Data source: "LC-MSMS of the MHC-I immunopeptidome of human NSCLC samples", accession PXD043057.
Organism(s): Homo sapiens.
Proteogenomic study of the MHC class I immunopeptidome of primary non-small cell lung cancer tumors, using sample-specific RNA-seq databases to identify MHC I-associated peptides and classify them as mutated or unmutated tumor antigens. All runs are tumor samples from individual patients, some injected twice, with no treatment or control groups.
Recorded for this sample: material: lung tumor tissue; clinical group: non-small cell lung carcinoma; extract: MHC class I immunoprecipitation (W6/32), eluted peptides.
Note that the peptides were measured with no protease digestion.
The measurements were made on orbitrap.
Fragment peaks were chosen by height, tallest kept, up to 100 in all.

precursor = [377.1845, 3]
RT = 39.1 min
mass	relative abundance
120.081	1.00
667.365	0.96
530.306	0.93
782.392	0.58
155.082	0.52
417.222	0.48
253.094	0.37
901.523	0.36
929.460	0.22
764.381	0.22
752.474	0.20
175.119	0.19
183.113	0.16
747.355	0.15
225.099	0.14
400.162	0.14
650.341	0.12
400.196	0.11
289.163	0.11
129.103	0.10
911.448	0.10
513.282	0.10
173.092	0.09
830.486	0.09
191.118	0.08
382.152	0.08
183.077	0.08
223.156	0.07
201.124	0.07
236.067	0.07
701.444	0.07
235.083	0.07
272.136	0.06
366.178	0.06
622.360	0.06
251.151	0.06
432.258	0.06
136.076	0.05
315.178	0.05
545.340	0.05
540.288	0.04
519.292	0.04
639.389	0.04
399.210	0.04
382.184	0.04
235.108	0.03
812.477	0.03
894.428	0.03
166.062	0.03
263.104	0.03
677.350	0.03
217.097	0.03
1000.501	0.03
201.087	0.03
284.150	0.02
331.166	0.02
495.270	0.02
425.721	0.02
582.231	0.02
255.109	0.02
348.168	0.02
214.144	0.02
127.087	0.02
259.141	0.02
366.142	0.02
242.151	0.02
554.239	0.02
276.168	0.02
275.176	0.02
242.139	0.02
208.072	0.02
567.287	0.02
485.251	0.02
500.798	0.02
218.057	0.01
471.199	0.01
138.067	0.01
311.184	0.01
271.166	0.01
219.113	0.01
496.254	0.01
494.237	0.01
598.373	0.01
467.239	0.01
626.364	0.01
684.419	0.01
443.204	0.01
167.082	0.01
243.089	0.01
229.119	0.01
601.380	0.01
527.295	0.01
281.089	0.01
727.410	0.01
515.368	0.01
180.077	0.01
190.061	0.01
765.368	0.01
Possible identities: {"EAFDHLQNR": 0.99}
Mods: none | Chemical formula: C48H72N16O16 | Matched intensity: 68% | From protein: Terminal nucleotidyltransferase 5C (TENT5C, Q5VWP2) | Position in protein: 221-229 | Protein's organism: Homo sapiens
Fragment assignments:
120.081 imm. F
667.365 y5
530.306 y4
782.392 y6
417.222 y3
253.094 DH internal
929.460 y7
764.381 y6-H2O
175.119 y1
225.099 DH-CO internal
400.162 FDH internal
650.341 y5-NH3
400.196 y3-NH3
289.163 y2
911.448 y7-H2O
513.282 y4-NH3
173.092 a2
191.118 AF-CO internal
183.077 b2-H2O
223.156 HL-CO internal
272.136 y2-NH3
366.178 DHL internal
251.151 HL internal
399.210 y3-H2O
235.108 FD-CO internal
263.104 FD internal
1000.501 y8
201.087 b2
582.231 b5-H2O
242.151 LQ internal
471.199 AFDH internal
219.113 AF internal
494.237 DHLQ internal
765.368 y6-NH3